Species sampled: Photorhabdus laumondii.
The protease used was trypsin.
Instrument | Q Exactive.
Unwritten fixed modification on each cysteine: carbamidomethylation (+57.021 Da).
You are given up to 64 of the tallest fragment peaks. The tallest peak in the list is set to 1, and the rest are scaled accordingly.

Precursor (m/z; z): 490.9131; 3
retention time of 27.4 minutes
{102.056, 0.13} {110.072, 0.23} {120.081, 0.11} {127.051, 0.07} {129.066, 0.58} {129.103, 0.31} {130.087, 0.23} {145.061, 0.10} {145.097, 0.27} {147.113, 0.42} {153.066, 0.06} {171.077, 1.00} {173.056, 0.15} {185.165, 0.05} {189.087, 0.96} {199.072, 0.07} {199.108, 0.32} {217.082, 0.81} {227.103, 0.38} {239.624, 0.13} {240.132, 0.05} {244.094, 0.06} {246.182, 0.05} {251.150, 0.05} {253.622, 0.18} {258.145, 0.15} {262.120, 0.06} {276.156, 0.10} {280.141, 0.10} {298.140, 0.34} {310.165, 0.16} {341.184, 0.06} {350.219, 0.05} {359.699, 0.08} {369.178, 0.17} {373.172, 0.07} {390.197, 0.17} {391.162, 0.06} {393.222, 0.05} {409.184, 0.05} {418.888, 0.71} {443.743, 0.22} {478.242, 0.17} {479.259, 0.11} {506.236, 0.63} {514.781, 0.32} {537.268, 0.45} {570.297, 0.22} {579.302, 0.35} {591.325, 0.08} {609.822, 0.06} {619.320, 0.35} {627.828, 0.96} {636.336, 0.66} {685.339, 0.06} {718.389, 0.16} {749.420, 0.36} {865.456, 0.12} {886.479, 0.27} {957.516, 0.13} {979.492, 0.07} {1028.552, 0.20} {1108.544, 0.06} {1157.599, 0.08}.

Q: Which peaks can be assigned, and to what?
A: 147.113 (y(1)) | 276.156 (y(2)) | 390.197 (y(3)) | 537.268 (y(4)) | 636.336 (y(5)) | 749.420 (y(6)) | 886.479 (y(7)) | 443.743 (y(7)++) | 957.516 (y(8)) | 479.259 (y(8)++) | 1028.552 (y(9)) | 514.781 (y(9)++) | 1157.599 (y(10)) | 579.302 (y(10)++) | 627.828 (y(11)++) | 418.888 (y(11)+++) | 685.339 (y(12)++) | 217.082 (b(2)) | 129.103 (y(1)-H2O) | 130.087 (y(1)-NH3) | 258.145 (y(2)-H2O) | 373.172 (y(3)-NH3) | 570.297 (y(10)-H2O++) | 199.072 (b(2)-H2O) | 189.087 (a(2)) | 199.108 (int PE-CO) | 227.103 (int PE) | 244.094 (int NE) | 251.150 (int HI) | 262.120 (int FN) | 280.141 (int AAH) | 298.140 (int PEA) | 350.219 (int HIV) | 369.178 (int PEAA) | 391.162 (int FNE) | 393.222 (int AAHI) | 409.184 (int EAAH) | 506.236 (int PEAAH) | 619.320 (int PEAAHI) | 102.056 (Imm-E) | 110.072 (Imm-H) | 120.081 (Imm-F)

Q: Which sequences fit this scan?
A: TDPEAAHIVFNEK [near certain, 99%]